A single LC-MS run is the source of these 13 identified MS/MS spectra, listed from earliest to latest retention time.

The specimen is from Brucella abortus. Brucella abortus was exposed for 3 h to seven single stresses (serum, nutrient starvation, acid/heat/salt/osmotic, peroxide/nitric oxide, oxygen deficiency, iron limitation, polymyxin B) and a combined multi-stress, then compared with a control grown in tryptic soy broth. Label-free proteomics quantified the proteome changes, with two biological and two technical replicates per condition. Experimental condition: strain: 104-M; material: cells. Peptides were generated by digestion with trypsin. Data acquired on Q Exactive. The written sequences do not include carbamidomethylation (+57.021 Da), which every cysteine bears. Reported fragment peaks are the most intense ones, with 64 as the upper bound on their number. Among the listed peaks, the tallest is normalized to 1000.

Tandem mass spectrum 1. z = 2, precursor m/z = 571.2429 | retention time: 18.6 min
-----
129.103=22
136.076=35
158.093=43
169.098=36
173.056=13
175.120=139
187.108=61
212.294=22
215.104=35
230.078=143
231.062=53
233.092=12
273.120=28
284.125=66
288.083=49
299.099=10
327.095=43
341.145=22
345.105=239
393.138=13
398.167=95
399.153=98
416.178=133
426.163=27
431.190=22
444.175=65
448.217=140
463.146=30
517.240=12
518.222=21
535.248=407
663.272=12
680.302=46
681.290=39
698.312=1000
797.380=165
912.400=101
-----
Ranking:
  GGDDVYSGTDR, 0.99
Modifications: none
Molecular formula: C45H68N14O21
Backbone bonds with an ion: 6 of 10
Annotation:
-----
129.103=22 n/a
136.076=35 immonium Y
158.093=43 y1-17
169.098=36 n/a
173.056=13 GD internal
175.120=139 y1
187.108=61 DV-28 internal
212.294=22 n/a
215.104=35 DV internal
230.078=143 b3
231.062=53 DD internal
233.092=12 n/a
273.120=28 y2-17
284.125=66 n/a
288.083=49 GDD internal
299.099=10 n/a
327.095=43 b4-18
341.145=22 y6-17(2+)
345.105=239 b4
393.138=13 n/a
398.167=95 n/a
399.153=98 n/a
416.178=133 a5
426.163=27 b5-18
431.190=22 y4-17
444.175=65 b5
448.217=140 y4
463.146=30 n/a
517.240=12 y5-18
518.222=21 y5-17
535.248=407 y5
663.272=12 n/a
680.302=46 y6-18
681.290=39 y6-17
698.312=1000 y6
797.380=165 y7
912.400=101 y8
-----

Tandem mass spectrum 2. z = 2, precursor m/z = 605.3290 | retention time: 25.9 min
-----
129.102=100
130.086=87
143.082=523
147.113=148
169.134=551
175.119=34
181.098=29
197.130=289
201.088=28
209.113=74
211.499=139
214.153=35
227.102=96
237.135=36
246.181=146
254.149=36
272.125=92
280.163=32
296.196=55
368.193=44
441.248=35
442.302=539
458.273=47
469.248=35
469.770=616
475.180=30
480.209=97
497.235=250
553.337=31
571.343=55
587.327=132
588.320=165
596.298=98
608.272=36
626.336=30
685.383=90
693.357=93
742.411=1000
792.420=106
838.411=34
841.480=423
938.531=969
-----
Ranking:
  AAEPVGNEPVVK, 0.99
Modifications: none
Molecular formula: C53H88N14O18
Backbone bonds with an ion: 9 of 11
Protein: Kinesin (BruAb1_1029, Q57DA5)
Annotation:
-----
129.102=100 y1-18
130.086=87 y1-17
143.082=523 b2
147.113=148 y1
169.134=551 PV-28 internal
175.119=34 n/a
181.098=29 n/a
197.130=289 PV internal
201.088=28 AE internal
209.113=74 n/a
211.499=139 n/a
214.153=35 n/a
227.102=96 EP internal
237.135=36 n/a
246.181=146 y2
254.149=36 PVG internal
272.125=92 b3
280.163=32 n/a
296.196=55 PVV internal
368.193=44 PVGN internal
441.248=35 n/a
442.302=539 y4
458.273=47 n/a
469.248=35 n/a
469.770=616 y9(2+)
475.180=30 n/a
480.209=97 n/a
497.235=250 PVGNE internal
553.337=31 y5-18
571.343=55 y5
587.327=132 n/a
588.320=165 n/a
596.298=98 n/a
608.272=36 n/a
626.336=30 n/a
685.383=90 y6
693.357=93 n/a
742.411=1000 y7
792.420=106 n/a
838.411=34 n/a
841.480=423 y8
938.531=969 y9
-----

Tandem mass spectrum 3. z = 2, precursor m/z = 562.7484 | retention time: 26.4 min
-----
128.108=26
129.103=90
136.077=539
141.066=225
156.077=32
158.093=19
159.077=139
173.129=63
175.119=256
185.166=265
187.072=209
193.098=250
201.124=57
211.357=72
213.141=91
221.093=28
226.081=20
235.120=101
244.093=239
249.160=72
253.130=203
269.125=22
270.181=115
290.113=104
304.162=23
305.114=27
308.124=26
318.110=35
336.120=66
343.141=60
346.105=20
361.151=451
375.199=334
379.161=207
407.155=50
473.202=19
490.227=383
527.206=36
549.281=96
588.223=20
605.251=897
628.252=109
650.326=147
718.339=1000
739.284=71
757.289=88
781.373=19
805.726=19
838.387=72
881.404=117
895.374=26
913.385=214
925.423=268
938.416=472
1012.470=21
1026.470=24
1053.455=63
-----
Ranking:
  ADGYIDDAER, 0.99
Modifications: none
Molecular formula: C46H69N13O20
Backbone bonds with an ion: 9 of 9
Protein: Tellurite resistance TerB family protein (BruAb1_0886, Q57DN3)
Annotation:
-----
128.108=26 n/a
129.103=90 n/a
136.077=539 immonium Y
141.066=225 n/a
156.077=32 n/a
158.093=19 y1-17
159.077=139 a2
173.129=63 n/a
175.119=256 y1
185.166=265 n/a
187.072=209 b2
193.098=250 GY-28 internal
201.124=57 n/a
211.357=72 n/a
213.141=91 n/a
221.093=28 GY internal
226.081=20 b3-18
235.120=101 n/a
244.093=239 b3
249.160=72 n/a
253.130=203 n/a
269.125=22 n/a
270.181=115 n/a
290.113=104 n/a
304.162=23 y2
305.114=27 n/a
308.124=26 n/a
318.110=35 n/a
336.120=66 DGY internal
343.141=60 n/a
346.105=20 n/a
361.151=451 n/a
375.199=334 y3
379.161=207 a4
407.155=50 b4
473.202=19 y4-17
490.227=383 y4
527.206=36 n/a
549.281=96 n/a
588.223=20 y5-17
605.251=897 y5
628.252=109 n/a
650.326=147 n/a
718.339=1000 y6
739.284=71 n/a
757.289=88 n/a
781.373=19 n/a
805.726=19 n/a
838.387=72 n/a
881.404=117 y7
895.374=26 n/a
913.385=214 n/a
925.423=268 n/a
938.416=472 y8
1012.470=21 n/a
1026.470=24 n/a
1053.455=63 y9
-----

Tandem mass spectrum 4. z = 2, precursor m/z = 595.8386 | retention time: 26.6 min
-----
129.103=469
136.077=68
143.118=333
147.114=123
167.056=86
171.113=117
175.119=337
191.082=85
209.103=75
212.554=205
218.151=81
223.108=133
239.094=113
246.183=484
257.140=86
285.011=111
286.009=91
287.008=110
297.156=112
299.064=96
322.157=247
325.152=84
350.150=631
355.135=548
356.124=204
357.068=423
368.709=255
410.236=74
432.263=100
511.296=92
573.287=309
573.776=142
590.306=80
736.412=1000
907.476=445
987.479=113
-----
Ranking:
  GLLGNPQGVHAK, 0.99
Modifications: none
Molecular formula: C52H87N17O15
Backbone bonds with an ion: 6 of 11
Protein: Oxidoreductase, Gfo/Idh/MocA family (BruAb1_0236, Q57FE1)
Annotation:
-----
129.103=469 y1-18
136.077=68 n/a
143.118=333 a2
147.114=123 y1
167.056=86 n/a
171.113=117 b2
175.119=337 n/a
191.082=85 n/a
209.103=75 n/a
212.554=205 n/a
218.151=81 y2
223.108=133 n/a
239.094=113 n/a
246.183=484 n/a
257.140=86 n/a
285.011=111 n/a
286.009=91 n/a
287.008=110 n/a
297.156=112 n/a
299.064=96 n/a
322.157=247 n/a
325.152=84 n/a
350.150=631 n/a
355.135=548 n/a
356.124=204 n/a
357.068=423 n/a
368.709=255 y7(2+)
410.236=74 n/a
432.263=100 n/a
511.296=92 y5
573.287=309 n/a
573.776=142 n/a
590.306=80 PQGVHA internal
736.412=1000 y7
907.476=445 y9
987.479=113 n/a
-----

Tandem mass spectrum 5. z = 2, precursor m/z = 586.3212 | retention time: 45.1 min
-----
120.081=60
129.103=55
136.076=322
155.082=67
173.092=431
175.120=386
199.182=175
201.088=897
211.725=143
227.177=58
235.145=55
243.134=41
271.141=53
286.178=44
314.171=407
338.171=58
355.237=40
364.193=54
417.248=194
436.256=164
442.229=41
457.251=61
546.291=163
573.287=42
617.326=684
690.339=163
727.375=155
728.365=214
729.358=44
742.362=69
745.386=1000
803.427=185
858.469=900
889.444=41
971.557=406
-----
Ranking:
  AEILQAELER, 0.99
Modifications: none
Molecular formula: C50H86N14O18
Backbone bonds with an ion: 7 of 9
Protein: Myosin-14 (BruAb1_1582, Q57BS7)
Annotation:
-----
120.081=60 n/a
129.103=55 n/a
136.076=322 n/a
155.082=67 n/a
173.092=431 a2
175.120=386 y1
199.182=175 IL-28 internal
201.088=897 b2
211.725=143 n/a
227.177=58 IL internal
235.145=55 n/a
243.134=41 EI internal
271.141=53 n/a
286.178=44 a3
314.171=407 b3
338.171=58 n/a
355.237=40 ILQ internal
364.193=54 y6-18(2+)
417.248=194 y3
436.256=164 n/a
442.229=41 LQAE internal
457.251=61 n/a
546.291=163 y4
573.287=42 n/a
617.326=684 y5
690.339=163 n/a
727.375=155 y6-18
728.365=214 y6-17
729.358=44 n/a
742.362=69 n/a
745.386=1000 y6
803.427=185 n/a
858.469=900 y7
889.444=41 n/a
971.557=406 y8
-----

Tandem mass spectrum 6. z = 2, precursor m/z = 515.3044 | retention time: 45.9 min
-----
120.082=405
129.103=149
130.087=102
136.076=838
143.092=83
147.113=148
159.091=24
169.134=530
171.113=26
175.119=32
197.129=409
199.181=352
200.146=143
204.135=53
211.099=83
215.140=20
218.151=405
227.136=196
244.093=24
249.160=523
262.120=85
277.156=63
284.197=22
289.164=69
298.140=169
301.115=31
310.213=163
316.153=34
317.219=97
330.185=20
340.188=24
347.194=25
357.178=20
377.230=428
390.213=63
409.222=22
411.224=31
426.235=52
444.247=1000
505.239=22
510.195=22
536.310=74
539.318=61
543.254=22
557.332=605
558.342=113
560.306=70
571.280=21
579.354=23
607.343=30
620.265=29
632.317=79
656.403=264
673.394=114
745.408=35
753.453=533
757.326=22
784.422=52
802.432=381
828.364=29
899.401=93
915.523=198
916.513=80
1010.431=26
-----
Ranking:
  LYPVLPEAK, 0.99
Modifications: none
Molecular formula: C50H80N10O13
Backbone bonds with an ion: 8 of 8
Protein: Acetyl-coenzyme A synthetase (acsA, Q57B76)
Annotation:
-----
120.082=405 n/a
129.103=149 y1-18
130.087=102 y1-17
136.076=838 immonium Y
143.092=83 n/a
147.113=148 y1
159.091=24 n/a
169.134=530 PV-28 internal
171.113=26 n/a
175.119=32 n/a
197.129=409 PV internal
199.181=352 n/a
200.146=143 n/a
204.135=53 n/a
211.099=83 n/a
215.140=20 n/a
218.151=405 y2
227.136=196 n/a
244.093=24 n/a
249.160=523 a2
262.120=85 n/a
277.156=63 b2
284.197=22 n/a
289.164=69 n/a
298.140=169 PEA internal
301.115=31 n/a
310.213=163 PVL internal
316.153=34 n/a
317.219=97 n/a
330.185=20 n/a
340.188=24 LPE internal
347.194=25 y3
357.178=20 n/a
377.230=428 y7(2+)
390.213=63 n/a
409.222=22 n/a
411.224=31 LPEA internal
426.235=52 y4-18
444.247=1000 y4
505.239=22 n/a
510.195=22 n/a
536.310=74 PVLPE internal
539.318=61 y5-18
543.254=22 n/a
557.332=605 y5
558.342=113 n/a
560.306=70 n/a
571.280=21 n/a
579.354=23 n/a
607.343=30 PVLPEA internal
620.265=29 n/a
632.317=79 n/a
656.403=264 y6
673.394=114 n/a
745.408=35 n/a
753.453=533 y7
757.326=22 n/a
784.422=52 n/a
802.432=381 n/a
828.364=29 n/a
899.401=93 n/a
915.523=198 n/a
916.513=80 y8
1010.431=26 n/a
-----
Further peaks fit a co-eluting peptide: AAFNLQAAHDDWGK, 3+, precursor 515.25. Ions: y2 (204.14) | y3 (390.21) | y4 (505.24) | y6 (757.33) | y7 (828.36) | y8 (899.40)

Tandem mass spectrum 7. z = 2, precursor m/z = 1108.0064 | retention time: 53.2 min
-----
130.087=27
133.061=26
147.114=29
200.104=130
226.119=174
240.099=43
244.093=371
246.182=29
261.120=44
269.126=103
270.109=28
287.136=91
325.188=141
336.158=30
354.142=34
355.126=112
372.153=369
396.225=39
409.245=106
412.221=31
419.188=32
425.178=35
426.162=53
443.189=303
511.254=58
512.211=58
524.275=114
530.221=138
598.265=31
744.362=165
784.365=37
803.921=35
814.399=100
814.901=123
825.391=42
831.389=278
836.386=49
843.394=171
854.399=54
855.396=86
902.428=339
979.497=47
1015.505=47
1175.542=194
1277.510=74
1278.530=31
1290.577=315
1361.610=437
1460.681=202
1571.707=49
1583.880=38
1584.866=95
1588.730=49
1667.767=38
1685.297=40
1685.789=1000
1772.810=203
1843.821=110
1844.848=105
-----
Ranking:
  DQQASPQVADCIASGYDYVK, 0.99
Modifications: only the fixed ones
Molecular formula: C94H143N25O35S
Backbone bonds with an ion: 17 of 19
Protein: Excinuclease ABC subunit A (BruAb1_0841, Q57DS6)
Annotation:
-----
130.087=27 y1-17
133.061=26 n/a
147.114=29 y1
200.104=130 QA internal
226.119=174 PQ internal
240.099=43 n/a
244.093=371 b2
246.182=29 y2
261.120=44 n/a
269.126=103 QAS-18 internal
270.109=28 n/a
287.136=91 QAS internal
325.188=141 PQV internal
336.158=30 n/a
354.142=34 b3-18
355.126=112 b3-17
372.153=369 b3
396.225=39 PQVA internal
409.245=106 y3
412.221=31 SPQV internal
419.188=32 n/a
425.178=35 b4-18
426.162=53 b4-17
443.189=303 b4
511.254=58 PQVAD internal
512.211=58 b5-18
524.275=114 y4
530.221=138 b5
598.265=31 n/a
744.362=165 y6
784.365=37 n/a
803.921=35 n/a
814.399=100 n/a
814.901=123 n/a
825.391=42 n/a
831.389=278 y7
836.386=49 b8-18
843.394=171 y15(2+)
854.399=54 b8
855.396=86 n/a
902.428=339 y8
979.497=47 n/a
1015.505=47 y9
1175.542=194 y10
1277.510=74 n/a
1278.530=31 n/a
1290.577=315 y11
1361.610=437 y12
1460.681=202 y13
1571.707=49 y14-17
1583.880=38 n/a
1584.866=95 n/a
1588.730=49 y14
1667.767=38 y15-18
1685.297=40 n/a
1685.789=1000 y15
1772.810=203 y16
1843.821=110 n/a
1844.848=105 n/a
-----

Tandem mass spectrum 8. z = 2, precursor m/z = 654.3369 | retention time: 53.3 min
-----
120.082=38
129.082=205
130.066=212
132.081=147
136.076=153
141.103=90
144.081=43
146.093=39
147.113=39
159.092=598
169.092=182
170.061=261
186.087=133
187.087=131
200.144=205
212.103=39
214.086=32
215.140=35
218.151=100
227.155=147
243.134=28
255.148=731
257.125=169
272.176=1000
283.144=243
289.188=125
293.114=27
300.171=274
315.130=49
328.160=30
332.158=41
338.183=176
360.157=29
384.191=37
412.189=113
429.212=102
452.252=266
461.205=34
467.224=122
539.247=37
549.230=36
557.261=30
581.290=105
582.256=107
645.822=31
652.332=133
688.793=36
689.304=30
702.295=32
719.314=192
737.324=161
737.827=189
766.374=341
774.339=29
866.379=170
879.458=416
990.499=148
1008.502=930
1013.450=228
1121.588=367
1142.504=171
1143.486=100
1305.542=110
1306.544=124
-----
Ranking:
  WLELNAEYAAK, 0.99
Modifications: none
Molecular formula: C61H90N14O18
Backbone bonds with an ion: 10 of 10
Protein: Ferredoxin (fdxA, Q57BB5)
Annotation:
-----
120.082=38 n/a
129.082=205 n/a
130.066=212 n/a
132.081=147 n/a
136.076=153 immonium Y
141.103=90 n/a
144.081=43 n/a
146.093=39 n/a
147.113=39 y1
159.092=598 immonium W
169.092=182 n/a
170.061=261 n/a
186.087=133 NA internal
187.087=131 n/a
200.144=205 n/a
212.103=39 n/a
214.086=32 n/a
215.140=35 LE-28 internal
218.151=100 y2
227.155=147 n/a
243.134=28 LE internal
255.148=731 n/a
257.125=169 n/a
272.176=1000 a2
283.144=243 n/a
289.188=125 y3
293.114=27 EY internal
300.171=274 b2
315.130=49 NAE internal
328.160=30 n/a
332.158=41 n/a
338.183=176 n/a
360.157=29 n/a
384.191=37 n/a
412.189=113 n/a
429.212=102 b3
452.252=266 y4
461.205=34 n/a
467.224=122 n/a
539.247=37 n/a
549.230=36 n/a
557.261=30 n/a
581.290=105 y5
582.256=107 n/a
645.822=31 prec-17(2+)
652.332=133 y6
688.793=36 n/a
689.304=30 n/a
702.295=32 n/a
719.314=192 n/a
737.324=161 n/a
737.827=189 n/a
766.374=341 y7
774.339=29 n/a
866.379=170 n/a
879.458=416 y8
990.499=148 y9-18
1008.502=930 y9
1013.450=228 n/a
1121.588=367 y10
1142.504=171 n/a
1143.486=100 n/a
1305.542=110 n/a
1306.544=124 n/a
-----
Further peaks fit a co-eluting peptide: AGQAGTPAYEFFHDEYR, 3+, precursor 653.63. Ions: b3 (257.13) | b4 (328.16) | y2 (338.18) | y3 (467.22) | y4 (582.26) | y5 (719.31) | y6 (866.38) | y7 (1013.45)

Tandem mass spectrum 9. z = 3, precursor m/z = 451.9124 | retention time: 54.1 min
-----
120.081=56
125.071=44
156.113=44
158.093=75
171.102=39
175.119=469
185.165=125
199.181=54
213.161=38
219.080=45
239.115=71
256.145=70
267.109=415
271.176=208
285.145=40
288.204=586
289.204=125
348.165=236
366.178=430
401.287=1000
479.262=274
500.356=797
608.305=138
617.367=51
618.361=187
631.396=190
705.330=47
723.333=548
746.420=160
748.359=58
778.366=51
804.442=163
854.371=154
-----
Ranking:
  HEVIEDMVILR, 0.99
Modifications: none
Molecular formula: C59H100N16O18S
Backbone bonds with an ion: 9 of 10
Protein: Protein translocase subunit SecA (secA, Q57AV4)
Annotation:
-----
120.081=56 n/a
125.071=44 n/a
156.113=44 n/a
158.093=75 y1-17
171.102=39 n/a
175.119=469 y1
185.165=125 VI-28 internal
199.181=54 n/a
213.161=38 VI internal
219.080=45 n/a
239.115=71 a2
256.145=70 n/a
267.109=415 b2
271.176=208 y2-17
285.145=40 n/a
288.204=586 y2
289.204=125 n/a
348.165=236 b3-18
366.178=430 b3
401.287=1000 y3
479.262=274 b4
500.356=797 y4
608.305=138 b5
617.367=51 n/a
618.361=187 n/a
631.396=190 y5
705.330=47 n/a
723.333=548 b6
746.420=160 y6
748.359=58 n/a
778.366=51 n/a
804.442=163 n/a
854.371=154 b7
-----

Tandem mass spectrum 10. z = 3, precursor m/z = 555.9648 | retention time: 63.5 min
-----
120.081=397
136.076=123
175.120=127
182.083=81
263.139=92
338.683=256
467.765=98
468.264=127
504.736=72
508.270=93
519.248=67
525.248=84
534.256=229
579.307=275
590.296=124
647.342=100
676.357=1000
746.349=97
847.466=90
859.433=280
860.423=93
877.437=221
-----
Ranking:
  IGPHLEETIPAFWR, 0.90
Modifications: none
Molecular formula: C79H116N20O20
Backbone bonds with an ion: 5 of 13
Protein: TIGR00282 family metallophosphoesterase (BruAb1_1707, Q57BF8)
Annotation:
-----
120.081=397 immonium F
136.076=123 n/a
175.120=127 y1
182.083=81 n/a
263.139=92 n/a
338.683=256 y5(2+)
467.765=98 n/a
468.264=127 n/a
504.736=72 n/a
508.270=93 y3
519.248=67 n/a
525.248=84 n/a
534.256=229 n/a
579.307=275 y4
590.296=124 n/a
647.342=100 n/a
676.357=1000 y5
746.349=97 n/a
847.466=90 n/a
859.433=280 b8-18
860.423=93 n/a
877.437=221 b8
-----

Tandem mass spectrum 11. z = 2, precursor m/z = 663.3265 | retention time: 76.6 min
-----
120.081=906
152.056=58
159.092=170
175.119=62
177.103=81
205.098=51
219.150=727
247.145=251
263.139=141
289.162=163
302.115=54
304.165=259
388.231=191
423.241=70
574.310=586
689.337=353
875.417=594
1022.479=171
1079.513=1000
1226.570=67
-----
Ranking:
  VFGFWDWVGGR, 0.99
Modifications: none
Molecular formula: C66H84N16O14
Backbone bonds with an ion: 9 of 10
Protein: Glucose-6-phosphate isomerase (pgi, Q57F73)
Annotation:
-----
120.081=906 immonium F
152.056=58 n/a
159.092=170 immonium W
175.119=62 y1
177.103=81 FG-28 internal
205.098=51 FG internal
219.150=727 a2
247.145=251 b2
263.139=141 n/a
289.162=163 y3
302.115=54 WD internal
304.165=259 b3
388.231=191 y4
423.241=70 n/a
574.310=586 y5
689.337=353 y6
875.417=594 y7
1022.479=171 y8
1079.513=1000 y9
1226.570=67 y10
-----

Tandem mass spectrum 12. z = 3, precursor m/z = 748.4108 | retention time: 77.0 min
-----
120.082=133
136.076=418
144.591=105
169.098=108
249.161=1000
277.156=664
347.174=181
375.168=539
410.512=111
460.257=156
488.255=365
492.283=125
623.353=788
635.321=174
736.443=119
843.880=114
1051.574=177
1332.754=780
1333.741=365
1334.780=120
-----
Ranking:
  YIFPGGYIPALSEVLPHIEK, 0.90
Modifications: none
Molecular formula: C109H163N23O28
Backbone bonds with an ion: 6 of 19
Protein: Cfa, cyclopropane-fatty-acyl-phospholipid synthase (cfa, Q57ER6)
Annotation:
-----
120.082=133 immonium F
136.076=418 immonium Y
144.591=105 n/a
169.098=108 PA internal
249.161=1000 a2
277.156=664 b2
347.174=181 n/a
375.168=539 PGGY internal
410.512=111 n/a
460.257=156 n/a
488.255=365 PGGYI internal
492.283=125 n/a
623.353=788 y5
635.321=174 b6
736.443=119 y6
843.880=114 n/a
1051.574=177 y9
1332.754=780 y12
1333.741=365 n/a
1334.780=120 n/a
-----

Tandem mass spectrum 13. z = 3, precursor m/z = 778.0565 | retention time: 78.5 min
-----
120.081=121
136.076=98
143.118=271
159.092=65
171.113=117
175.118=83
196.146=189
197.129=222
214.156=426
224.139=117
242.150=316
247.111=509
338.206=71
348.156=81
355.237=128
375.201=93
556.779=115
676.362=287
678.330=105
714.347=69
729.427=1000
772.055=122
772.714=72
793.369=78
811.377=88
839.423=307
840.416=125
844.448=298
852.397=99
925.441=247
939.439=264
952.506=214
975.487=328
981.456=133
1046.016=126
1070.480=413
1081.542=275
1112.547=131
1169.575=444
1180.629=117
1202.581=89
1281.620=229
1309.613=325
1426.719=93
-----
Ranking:
  QLLQFFEAWGHMDPATLTAR, 0.99
Modifications: none
Molecular formula: C107H158N28O29S
Backbone bonds with an ion: 10 of 19
Protein: Thioredoxin (trx-2, Q579B4)
Annotation:
-----
120.081=121 immonium F
136.076=98 n/a
143.118=271 n/a
159.092=65 immonium W
171.113=117 n/a
175.118=83 y1
196.146=189 n/a
197.129=222 n/a
214.156=426 a2
224.139=117 b2-18
242.150=316 b2
247.111=509 n/a
338.206=71 b3-17
348.156=81 FEA internal
355.237=128 b3
375.201=93 n/a
556.779=115 y10(2+)
676.362=287 n/a
678.330=105 y12(2+)
714.347=69 n/a
729.427=1000 y7
772.055=122 prec-18(3+)
772.714=72 n/a
793.369=78 b13-18(2+)
811.377=88 n/a
839.423=307 n/a
840.416=125 n/a
844.448=298 y8
852.397=99 n/a
925.441=247 y16(2+)
939.439=264 n/a
952.506=214 n/a
975.487=328 y9
981.456=133 n/a
1046.016=126 y18(2+)
1070.480=413 n/a
1081.542=275 n/a
1112.547=131 y10
1169.575=444 y11
1180.629=117 n/a
1202.581=89 b10-18
1281.620=229 n/a
1309.613=325 n/a
1426.719=93 n/a
-----